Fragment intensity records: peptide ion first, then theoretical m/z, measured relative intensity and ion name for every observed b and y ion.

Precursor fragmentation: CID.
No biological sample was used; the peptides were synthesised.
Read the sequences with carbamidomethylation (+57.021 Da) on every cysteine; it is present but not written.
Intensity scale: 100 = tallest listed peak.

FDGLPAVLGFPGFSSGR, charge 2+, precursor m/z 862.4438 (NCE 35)
263.103|2 (b2);
320.124|8 (b3);
406.204|5 (y4);
433.208|8 (b4);
530.261|4 (b5);
553.273|2 (y5);
601.298|4 (b6);
610.294|3 (y6);
646.343|95 (y13++);
700.366|27 (b7);
702.885|2 (y14++);
707.347|87 (y7);
731.396|3 (y15++);
813.451|35 (b8);
854.416|20 (y8);
870.472|2 (b9);
911.437|100 (y9);
1017.540|44 (b10);
1024.521|72 (y10);
1123.589|13 (y11);
1194.627|4 (y12);
1291.679|89 (y13);
1318.683|3 (b13);
1405.715|1 (b14)

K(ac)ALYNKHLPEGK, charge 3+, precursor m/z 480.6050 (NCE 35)
204.134|26 (y2);
215.618|2 (y4++);
242.150|26 (b2);
340.690|28 (y6++);
355.234|16 (b3);
380.721|1 (b6++);
404.737|1 (y7++);
430.230|40 (y4);
449.251|13 (b7++);
461.759|9 (y8++);
505.793|35 (b8++);
518.297|3 (b4);
543.314|35 (y5);
554.319|3 (b9++);
599.833|68 (y10++);
618.840|100 (b10++);
632.340|3 (b5);
635.351|27 (y11++);
647.351|7 (b11++);
680.373|12 (y6);
760.435|5 (b6);
922.510|1 (y8);
1010.578|5 (b8)

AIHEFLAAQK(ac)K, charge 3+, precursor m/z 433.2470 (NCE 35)
147.113|2 (y1);
185.128|4 (b2);
223.142|3 (y3++);
226.119|5 (b4++);
258.661|40 (y4++);
294.179|88 (y5++);
299.653|4 (b5++);
317.218|13 (y2);
322.187|5 (b3);
350.721|6 (y6++);
356.195|59 (b6++);
391.713|64 (b7++);
424.255|7 (y7++);
427.232|34 (b8++);
445.277|58 (y3);
451.230|1 (b4);
491.261|5 (b9++);
516.314|100 (y4);
557.306|4 (y9++);
576.314|8 (b10++);
587.351|76 (y5);
598.298|18 (b5);
700.435|1 (y6);
711.382|55 (b6);
782.420|28 (b7);
853.457|2 (b8)

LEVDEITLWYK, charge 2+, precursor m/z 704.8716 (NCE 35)
243.134|32 (b2);
310.176|49 (y2);
342.202|11 (b3);
355.697|1 (y5++);
457.229|12 (b4);
496.255|73 (y3);
583.808|12 (y9++);
586.272|14 (b5);
609.340|35 (y4);
648.330|13 (y10++);
710.387|16 (y5);
800.404|16 (b7);
823.471|32 (y6);
913.488|32 (b8);
952.514|19 (y7);
1067.541|50 (y8);
1099.567|43 (b9);
1166.609|100 (y9);
1262.630|13 (b10);
1295.652|3 (y10)

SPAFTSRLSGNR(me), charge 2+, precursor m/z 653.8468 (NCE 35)
185.092|4 (b2);
189.135|25 (y1);
256.129|59 (b3);
303.178|7 (y2);
358.712|12 (y6++);
360.199|23 (y3);
374.193|6 (b7++);
402.228|11 (y7++);
403.198|32 (b4);
447.231|52 (y4);
452.752|10 (y8++);
474.251|3 (b9++);
502.762|6 (b10++);
504.245|21 (b5);
526.286|20 (y9++);
559.783|15 (b11++);
560.315|90 (y5);
561.804|94 (y10++);
591.277|10 (b6);
610.331|49 (y11++);
716.416|4 (y6);
747.378|46 (b7);
803.448|8 (y7);
860.462|27 (b8);
904.496|9 (y8);
947.495|30 (b9);
1004.516|18 (b10);
1051.564|9 (y9);
1118.559|100 (b11);
1122.601|3 (y10)

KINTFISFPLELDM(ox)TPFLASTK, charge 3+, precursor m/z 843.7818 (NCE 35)
248.160|4 (y2);
335.193|36 (y3);
356.229|2 (b3);
382.221|3 (y7++);
406.230|26 (y4);
432.745|1 (y8++);
457.277|3 (b4);
476.269|4 (b8++);
506.263|4 (y9++);
519.314|16 (y5);
524.795|3 (b9++);
563.776|6 (y10++);
581.337|5 (b10++);
604.345|12 (b5);
620.318|26 (y11++);
645.858|17 (b11++);
666.382|11 (y6);
684.839|10 (y12++);
702.400|29 (b12++);
717.429|49 (b6);
741.381|2 (y13++);
759.914|26 (b13++);
763.435|100 (y7);
789.908|56 (y14++);
804.461|21 (b7);
833.431|9 (b14++);
863.442|21 (y15++);
864.483|44 (y8);
883.955|25 (b15++);
906.958|48 (y16++);
932.482|2 (b16++);
951.530|81 (b8);
963.500|18 (y17++);
1006.016|19 (b17++);
1011.518|26 (y9);
1037.034|3 (y18++);
1048.583|4 (b9);
1062.558|45 (b18++);
1087.558|6 (y19++);
1098.077|97 (b19++);
1126.545|53 (y10);
1141.593|30 (b20++);
1144.580|6 (y20++);
1161.667|18 (b10);
1192.116|8 (b21++);
1201.122|2 (y21++);
1239.629|18 (y11);
1290.709|30 (b11);
1368.672|6 (y12);
1403.793|10 (b12);
1481.756|2 (y13);
1518.820|6 (b13);
1665.856|1 (b14)

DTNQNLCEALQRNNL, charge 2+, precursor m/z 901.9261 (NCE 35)
360.188|4 (y3);
459.183|4 (b4);
516.289|46 (y4);
559.275|1 (y9++);
573.226|7 (b5);
615.817|1 (y10++);
644.347|54 (y5);
672.838|3 (y11++);
686.310|19 (b6);
722.336|10 (b12++);
736.867|7 (y12++);
757.432|36 (y6);
779.357|25 (b13++);
793.889|13 (y13++);
828.469|75 (y7);
836.379|100 (b14++);
844.413|33 (y14++);
846.341|13 (b7);
957.511|20 (y8);
975.384|10 (b8);
1046.421|14 (b9);
1117.542|41 (y9);
1159.505|23 (b10);
1230.626|14 (y10);
1287.563|19 (b11);
1344.669|12 (y11);
1443.665|13 (b12);
1472.727|1 (y12);
1557.707|3 (b13)

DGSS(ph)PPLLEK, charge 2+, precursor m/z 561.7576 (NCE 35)
173.056|1 (b2);
260.088|9 (b3);
276.155|15 (y2);
348.718|9 (y6++);
389.239|18 (y3);
427.086|51 (b4);
432.217|3 (y7++);
475.733|7 (y8++);
502.324|3 (y4);
504.244|100 (y9++);
524.139|8 (b5);
599.376|7 (y5);
621.192|1 (b6);
696.429|44 (y6);
734.276|5 (b7);
847.360|7 (b8);
863.427|5 (y7);
950.459|2 (y8);
976.402|5 (b9)

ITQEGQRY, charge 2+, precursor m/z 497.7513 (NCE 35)
182.081|28 (y1);
215.139|28 (b2);
326.656|2 (y5++);
338.182|34 (y2);
343.198|17 (b3);
390.685|98 (y6++);
407.214|68 (b7++);
441.209|45 (y7++);
466.241|51 (y3);
472.240|38 (b4);
523.262|62 (y4);
529.262|4 (b5);
652.305|81 (y5);
657.320|6 (b6);
780.363|100 (y6);
813.421|17 (b7);
881.411|23 (y7)

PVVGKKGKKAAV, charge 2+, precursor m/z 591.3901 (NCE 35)
197.128|6 (b2);
296.197|6 (b3);
353.218|1 (b4);
388.255|7 (y4);
415.285|2 (y8++);
443.795|3 (y9++);
461.813|17 (b9++);
481.313|9 (b5);
493.329|41 (y10++);
497.332|35 (b10++);
516.350|3 (y5);
532.851|100 (b11++);
542.864|20 (y11++);
573.372|28 (y6);
609.408|9 (b6);
666.430|3 (b7);
701.467|17 (y7);
794.525|8 (b8);
829.562|5 (y8);
886.583|21 (y9);
922.620|6 (b9);
985.652|10 (y10)

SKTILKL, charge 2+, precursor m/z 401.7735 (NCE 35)
132.102|8 (y1);
216.134|47 (b2);
260.197|15 (y2);
317.182|7 (b3);
336.226|13 (b6++);
358.257|6 (y6++);
373.281|15 (y3);
430.266|7 (b4);
486.365|18 (y4);
543.350|29 (b5);
587.413|100 (y5);
671.445|23 (b6)

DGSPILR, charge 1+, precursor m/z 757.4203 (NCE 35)
470.225|1 (b5);
498.340|3 (y4);
583.309|2 (b6);
642.393|100 (y6)

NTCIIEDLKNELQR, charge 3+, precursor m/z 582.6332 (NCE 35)
216.098|6 (b2);
376.129|5 (b3);
394.225|3 (y6++);
416.262|5 (y3);
450.767|31 (y7++);
489.213|3 (b4);
508.280|8 (y8++);
545.304|21 (y4);
572.801|15 (y9++);
629.344|29 (y10++);
659.347|8 (y5);
685.886|31 (y11++);
722.361|2 (b12++);
765.901|100 (y12++);
816.425|8 (y13++);
846.366|2 (b7)

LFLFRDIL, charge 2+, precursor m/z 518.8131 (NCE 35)
245.186|5 (y2);
261.160|59 (b2);
332.195|1 (y5++);
374.244|15 (b3);
388.737|5 (y6++);
396.724|4 (b6++);
453.266|35 (b7++);
462.271|4 (y7++);
663.382|41 (y5);
677.413|7 (b5);
776.466|100 (y6);
792.440|12 (b6);
905.524|24 (b7);
923.535|3 (y7)